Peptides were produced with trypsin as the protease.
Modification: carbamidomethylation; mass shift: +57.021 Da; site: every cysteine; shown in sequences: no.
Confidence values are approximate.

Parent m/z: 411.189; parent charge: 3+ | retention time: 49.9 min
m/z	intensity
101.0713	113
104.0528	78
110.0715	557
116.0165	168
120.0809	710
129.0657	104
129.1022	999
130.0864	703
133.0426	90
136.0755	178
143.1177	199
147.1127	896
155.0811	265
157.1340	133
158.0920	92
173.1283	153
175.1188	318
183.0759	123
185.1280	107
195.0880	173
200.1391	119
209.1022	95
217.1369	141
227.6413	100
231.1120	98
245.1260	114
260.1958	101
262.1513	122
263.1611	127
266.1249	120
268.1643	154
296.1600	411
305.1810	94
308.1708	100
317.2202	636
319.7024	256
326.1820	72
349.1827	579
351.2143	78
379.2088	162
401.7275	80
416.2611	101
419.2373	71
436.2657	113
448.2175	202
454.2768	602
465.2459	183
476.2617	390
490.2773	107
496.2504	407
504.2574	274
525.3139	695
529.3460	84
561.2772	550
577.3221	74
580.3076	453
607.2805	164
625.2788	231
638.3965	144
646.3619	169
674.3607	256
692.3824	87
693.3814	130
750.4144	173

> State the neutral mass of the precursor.
Mass (neutral) 1230.545 Da, computed as (m/z − 1.00728) × 3.

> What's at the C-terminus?
The residue is arginine (R).

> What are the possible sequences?
KGFDCQFSSR
P(correct): 99%
Other candidates: none

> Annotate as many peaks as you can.
101.0713 -> immonium Q, 120.0809 -> immonium F, 133.0426 -> immonium C(cam), 158.0920 -> y1-NH3, 175.1188 -> y1, 245.1260 -> y2-NH3, 262.1513 -> y2, 349.1827 -> y3, 448.2175 -> b4, 496.2504 -> y4, 607.2805 -> y5-NH3